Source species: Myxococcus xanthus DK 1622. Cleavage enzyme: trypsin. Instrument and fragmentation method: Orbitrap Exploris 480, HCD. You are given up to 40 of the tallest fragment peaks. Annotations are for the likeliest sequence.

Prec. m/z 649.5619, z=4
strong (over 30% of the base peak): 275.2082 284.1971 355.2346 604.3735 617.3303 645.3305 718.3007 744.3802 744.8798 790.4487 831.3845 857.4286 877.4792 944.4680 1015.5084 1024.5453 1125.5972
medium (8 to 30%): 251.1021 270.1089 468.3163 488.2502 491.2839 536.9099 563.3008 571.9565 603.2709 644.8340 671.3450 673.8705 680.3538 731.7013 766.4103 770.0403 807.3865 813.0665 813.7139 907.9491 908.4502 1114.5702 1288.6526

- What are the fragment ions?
  251.1021 -> internal YS, 270.1089 -> b3-H2O, 275.2082 -> y2, 488.2502 -> internal SWLT, 491.2839 -> y4, 563.3008 -> y9 2+, 571.9565 -> y15 3+, 604.3735 -> y5, 644.8340 -> y10 2+, 645.3305 -> y10 2+ iso1, 671.3450 -> y11-H2O 2+, 680.3538 -> y11 2+, 731.7013 -> y19 3+, 744.3802 -> y13 2+, 744.8798 -> y13 2+ iso1, 770.0403 -> y20 3+, 790.4487 -> y6, 813.0665 -> y21 3+, 857.4286 -> y15 2+, 877.4792 -> y7, 907.9491 -> y16 2+, 908.4502 -> y16 2+ iso1, 1015.5084 -> y18 2+, 1024.5453 -> y8, 1125.5972 -> y9, 1288.6526 -> y10

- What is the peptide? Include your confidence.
  GTEDYSKTPEGAAYTFSWLTDKK (99%)